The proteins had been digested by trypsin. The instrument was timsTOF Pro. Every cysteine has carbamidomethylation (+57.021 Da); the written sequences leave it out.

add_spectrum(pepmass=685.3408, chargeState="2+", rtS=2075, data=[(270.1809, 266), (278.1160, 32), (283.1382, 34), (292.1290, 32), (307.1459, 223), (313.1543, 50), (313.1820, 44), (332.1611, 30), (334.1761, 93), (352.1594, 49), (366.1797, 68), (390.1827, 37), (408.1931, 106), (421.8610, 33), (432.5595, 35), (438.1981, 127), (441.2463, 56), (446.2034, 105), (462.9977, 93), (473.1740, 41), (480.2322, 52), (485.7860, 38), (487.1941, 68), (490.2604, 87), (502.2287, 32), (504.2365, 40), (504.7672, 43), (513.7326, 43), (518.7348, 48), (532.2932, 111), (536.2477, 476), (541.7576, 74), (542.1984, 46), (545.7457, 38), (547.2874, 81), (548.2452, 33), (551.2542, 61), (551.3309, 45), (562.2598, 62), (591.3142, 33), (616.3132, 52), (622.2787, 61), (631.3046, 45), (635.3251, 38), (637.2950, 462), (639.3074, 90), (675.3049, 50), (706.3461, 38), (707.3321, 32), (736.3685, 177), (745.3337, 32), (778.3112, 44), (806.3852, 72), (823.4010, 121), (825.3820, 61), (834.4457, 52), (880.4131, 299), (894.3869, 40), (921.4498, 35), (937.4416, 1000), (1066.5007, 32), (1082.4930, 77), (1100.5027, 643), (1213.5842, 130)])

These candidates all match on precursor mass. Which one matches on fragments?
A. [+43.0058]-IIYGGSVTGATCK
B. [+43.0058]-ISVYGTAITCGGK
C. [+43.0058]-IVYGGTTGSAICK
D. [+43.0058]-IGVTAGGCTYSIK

Answer: A
Tally of matched b and y ions: 14 for A, 3 for B, 4 for C and 2 for D.

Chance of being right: 0.85
Marked peaks:
* 270.1809 = b2
* 278.1160 = internal YGG
* 307.1459 = y2
* 334.1761 = internal IYG
* 390.1827 = y3-H2O
* 408.1931 = y3
* 490.2604 = b4
* 536.2477 = y5
* 541.7576 = y11-H2O++
* 547.2874 = b5
* 616.3132 = b6-H2O
* 637.2950 = y6
* 736.3685 = y7
* 806.3852 = y8-NH3
* 823.4010 = y8
* 834.4457 = b8
* 880.4131 = y9
* 937.4416 = y10
* 1082.4930 = y11-H2O
* 1100.5027 = y11
* 1213.5842 = y12